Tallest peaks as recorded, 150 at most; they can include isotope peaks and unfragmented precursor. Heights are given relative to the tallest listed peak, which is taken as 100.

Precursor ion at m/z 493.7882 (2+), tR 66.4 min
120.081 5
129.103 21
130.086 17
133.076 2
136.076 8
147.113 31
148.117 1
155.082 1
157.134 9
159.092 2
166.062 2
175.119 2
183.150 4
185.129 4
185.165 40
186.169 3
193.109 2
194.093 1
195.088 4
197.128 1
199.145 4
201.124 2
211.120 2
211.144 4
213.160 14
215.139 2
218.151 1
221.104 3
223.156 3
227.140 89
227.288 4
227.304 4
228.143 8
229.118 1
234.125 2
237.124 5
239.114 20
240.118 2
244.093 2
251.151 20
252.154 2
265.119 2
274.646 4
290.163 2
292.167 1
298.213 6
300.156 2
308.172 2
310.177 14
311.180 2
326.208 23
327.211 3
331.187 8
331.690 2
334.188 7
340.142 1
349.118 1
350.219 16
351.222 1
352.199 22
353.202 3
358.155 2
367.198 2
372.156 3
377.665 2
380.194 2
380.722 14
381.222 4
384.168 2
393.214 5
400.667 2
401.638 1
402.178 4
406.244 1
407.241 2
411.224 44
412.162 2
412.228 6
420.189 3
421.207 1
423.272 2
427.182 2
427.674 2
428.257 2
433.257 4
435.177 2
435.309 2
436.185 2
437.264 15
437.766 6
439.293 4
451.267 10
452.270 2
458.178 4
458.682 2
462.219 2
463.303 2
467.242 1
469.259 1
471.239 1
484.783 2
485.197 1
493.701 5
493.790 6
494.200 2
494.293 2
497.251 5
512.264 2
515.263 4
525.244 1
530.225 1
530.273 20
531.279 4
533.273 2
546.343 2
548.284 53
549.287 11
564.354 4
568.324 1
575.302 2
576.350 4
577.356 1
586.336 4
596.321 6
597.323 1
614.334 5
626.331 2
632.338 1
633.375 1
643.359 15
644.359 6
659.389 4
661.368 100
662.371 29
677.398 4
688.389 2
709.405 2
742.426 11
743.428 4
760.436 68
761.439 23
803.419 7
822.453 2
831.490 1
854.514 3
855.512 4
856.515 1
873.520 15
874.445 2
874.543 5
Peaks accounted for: 129.10 [y1-H2O] | 130.09 [y1-NH3] | 136.08 [Imm-Y] | 147.11 [y1] | 148.12 [y1 iso1] | 185.17 [internal LV-CO] | 186.17 [internal LV-CO iso1] | 199.15 [a2] | 211.12 [internal HT-CO] | 213.16 [internal LV] | 221.10 [internal HT-H2O] | 223.16 [internal LH-CO] | 227.14 [b2] | 228.14 [b2 iso1] | 237.12 [internal TY-CO] | 239.11 [internal HT] | 240.12 [internal HT iso1] | 251.15 [internal LH] | 252.15 [internal LH iso1] | 265.12 [internal TY] | 274.65 [y4²⁺] | 292.17 [y2-H2O] | 298.21 [a3] | 310.18 [y2] | 311.18 [y2 iso1] | 326.21 [b3] | 327.21 [b3 iso1] | 331.19 [y5²⁺] | 331.69 [y5²⁺ iso1] | 334.19 [internal LHT-H2O] | 350.22 [internal VLH] | 351.22 [internal VLH iso1] | 352.20 [internal LHT] | 353.20 [internal LHT iso1] | 380.72 [y6²⁺] | 381.22 [y6²⁺ iso1] | 384.17 [internal HTY-H2O] | 393.21 [y3-H2O] | 402.18 [internal HTY] | 411.22 [y3] | 412.23 [y3 iso1] | 428.26 [y7-H2O²⁺] | 437.26 [y7²⁺] | 437.77 [y7²⁺ iso1] | 439.29 [b4] | 451.27 [internal VLHT] | 452.27 [internal VLHT iso1] | 463.30 [internal LVLH] | 484.78 [parent-H2O²⁺] | 493.79 [parent²⁺] | 494.29 [parent²⁺ iso1] | 515.26 [internal LHTY] | 530.27 [y4-H2O] | 531.28 [y4-H2O iso1] | 548.28 [y4] | 549.29 [y4 iso1] | 576.35 [b5] | 577.36 [b5 iso1] | 643.36 [y5-H2O] | 644.36 [y5-H2O iso1] | 659.39 [b6-H2O] | 661.37 [y5] | 662.37 [y5 iso1] | 677.40 [b6] | 742.43 [y6-H2O] | 743.43 [y6-H2O iso1] | 760.44 [y6] | 761.44 [y6 iso1] | 822.45 [b7-H2O] | 855.51 [y7-H2O] | 856.52 [y7-H2O iso1] | 873.52 [y7]
Candidate: [+42.0106]-ALVLHTYK
Posterior probability: 50%
Also possible: [+42.0106]-ALVIHTYK [50%]
These differ only by I and L, which have the same mass.
Neutral mass: 985.562 Da

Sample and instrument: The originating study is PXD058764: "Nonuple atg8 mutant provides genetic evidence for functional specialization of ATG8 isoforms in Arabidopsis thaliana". Taxon: Arabidopsis thaliana. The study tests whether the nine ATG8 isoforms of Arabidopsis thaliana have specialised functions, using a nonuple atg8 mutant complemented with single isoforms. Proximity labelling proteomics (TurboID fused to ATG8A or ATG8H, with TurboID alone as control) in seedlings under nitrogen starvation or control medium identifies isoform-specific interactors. The sample was digested using trypsin. Mass spectrometer: Orbitrap Exploris 480. Fragmentation method: HCD.